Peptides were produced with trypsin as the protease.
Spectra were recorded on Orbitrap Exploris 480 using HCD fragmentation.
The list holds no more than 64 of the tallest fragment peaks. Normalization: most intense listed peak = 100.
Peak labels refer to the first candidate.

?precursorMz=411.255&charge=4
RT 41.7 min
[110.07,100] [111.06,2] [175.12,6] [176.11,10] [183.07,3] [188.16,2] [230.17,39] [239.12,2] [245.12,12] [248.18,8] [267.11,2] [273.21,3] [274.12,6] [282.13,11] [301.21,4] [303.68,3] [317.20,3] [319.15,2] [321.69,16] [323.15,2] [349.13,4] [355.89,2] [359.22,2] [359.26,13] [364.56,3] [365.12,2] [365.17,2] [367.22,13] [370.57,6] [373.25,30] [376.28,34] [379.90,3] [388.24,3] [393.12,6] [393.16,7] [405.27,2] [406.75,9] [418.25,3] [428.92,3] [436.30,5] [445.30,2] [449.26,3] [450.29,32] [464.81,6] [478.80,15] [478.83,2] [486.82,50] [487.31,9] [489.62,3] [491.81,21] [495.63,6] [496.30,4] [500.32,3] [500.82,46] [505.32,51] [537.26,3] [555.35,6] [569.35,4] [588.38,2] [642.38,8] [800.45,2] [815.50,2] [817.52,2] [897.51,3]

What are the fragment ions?
376.28  y1
505.32  y2
642.38  y3
321.69  y3++
800.45  y5
897.51  y6
449.26  y6++
301.21  b1
388.24  b2
373.25  b3++
450.29  b5++
500.82  b6++
569.35  b7++
379.90  b7+++
487.31  y2-H2O
491.81  b6-H2O++
273.21  a1
406.75  prec-H2O++++
239.12  internal TH
267.11  internal HE
445.30  internal SK(tmt)
110.07  imm. H
230.17  cleaved tag

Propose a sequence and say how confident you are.
(tmt)-ASK(tmt)PGTHEK(tmt)
Certainty: near certain

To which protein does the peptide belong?
PHD finger protein 3 (PHF3, Q92576), residues 890 to 898.

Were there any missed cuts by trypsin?
Zero.